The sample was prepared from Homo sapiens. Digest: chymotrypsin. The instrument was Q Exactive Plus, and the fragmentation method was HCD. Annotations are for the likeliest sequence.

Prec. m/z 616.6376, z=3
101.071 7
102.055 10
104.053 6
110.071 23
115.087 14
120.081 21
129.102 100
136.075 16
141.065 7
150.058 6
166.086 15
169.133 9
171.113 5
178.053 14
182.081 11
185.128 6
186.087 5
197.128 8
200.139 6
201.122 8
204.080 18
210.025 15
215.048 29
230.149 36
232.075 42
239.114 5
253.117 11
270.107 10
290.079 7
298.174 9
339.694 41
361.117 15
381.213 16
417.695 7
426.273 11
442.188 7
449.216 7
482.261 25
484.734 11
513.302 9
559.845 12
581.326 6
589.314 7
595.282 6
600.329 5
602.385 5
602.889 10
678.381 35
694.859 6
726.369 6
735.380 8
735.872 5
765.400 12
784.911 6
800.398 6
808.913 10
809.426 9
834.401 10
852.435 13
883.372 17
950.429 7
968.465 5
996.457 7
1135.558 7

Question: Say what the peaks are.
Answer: 166.09 is y1 | 253.12 is y2 | 381.21 is y3 | 482.26 is y4 | 581.33 is y5 | 678.38 is y6 | 339.69 is y6++ | 852.44 is y8 | 694.86 is y13++ | 808.91 is y15++ | 232.08 is b2 | 361.12 is b3 | 883.37 is b8 | 442.19 is b8++ | 996.46 is b9 | 735.38 is y14-H2O++ | 735.87 is y14-NH3++ | 800.40 is y15-NH3++ | 204.08 is a2 | 968.47 is a9 | 169.13 is int(PV-CO) | 171.11 is int(GL) | 186.09 is int(QG) | 197.13 is int(PV) | 201.12 is int(VT) | 230.15 is int(TK) | 239.11 is int(TH) | 290.08 is int(C[+57.0215]E) | 298.17 is int(PVT) | 426.27 is int(PVTK) | 513.30 is int(PVTKS) | 101.07 is immonium Q | 102.06 is immonium E | 110.07 is immonium H | 120.08 is immonium F

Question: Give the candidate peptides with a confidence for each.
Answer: AC[+57.0215]EVTHQGLSSPVTKSF, 99%